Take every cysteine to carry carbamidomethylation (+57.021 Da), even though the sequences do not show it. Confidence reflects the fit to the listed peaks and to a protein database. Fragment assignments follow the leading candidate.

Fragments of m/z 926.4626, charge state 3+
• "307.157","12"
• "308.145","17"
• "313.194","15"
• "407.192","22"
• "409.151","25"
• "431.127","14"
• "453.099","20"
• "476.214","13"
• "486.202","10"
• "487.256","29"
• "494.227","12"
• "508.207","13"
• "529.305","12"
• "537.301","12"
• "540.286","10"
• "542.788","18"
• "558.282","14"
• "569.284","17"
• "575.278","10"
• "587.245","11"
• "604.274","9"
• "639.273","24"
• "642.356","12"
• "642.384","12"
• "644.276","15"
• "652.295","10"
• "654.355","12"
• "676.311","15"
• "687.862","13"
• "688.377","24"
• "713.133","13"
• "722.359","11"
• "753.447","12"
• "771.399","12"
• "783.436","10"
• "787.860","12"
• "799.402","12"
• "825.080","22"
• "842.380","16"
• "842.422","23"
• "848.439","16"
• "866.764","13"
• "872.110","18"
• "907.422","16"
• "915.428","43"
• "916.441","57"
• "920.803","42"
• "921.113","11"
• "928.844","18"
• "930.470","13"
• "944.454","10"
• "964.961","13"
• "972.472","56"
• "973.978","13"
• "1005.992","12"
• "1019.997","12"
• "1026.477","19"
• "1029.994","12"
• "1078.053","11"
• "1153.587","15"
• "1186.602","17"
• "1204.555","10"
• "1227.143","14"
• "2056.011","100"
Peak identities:
407.192  b4
476.214  b5-H2O
494.227  b5
604.274  b6-H2O
652.295  y11 2+
687.862  b13 2+
915.428  y16 2+
1019.997  y18-NH3 2+
1026.477  y9-H2O
1078.053  y19 2+
2056.011  y18
Putative IDs:
1) YAATSQVLLPSKDVMQGTDEHVVCK selected as M+1 (65%)

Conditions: Enzymatic digestion was performed using trypsin. Instrument = Q Exactive.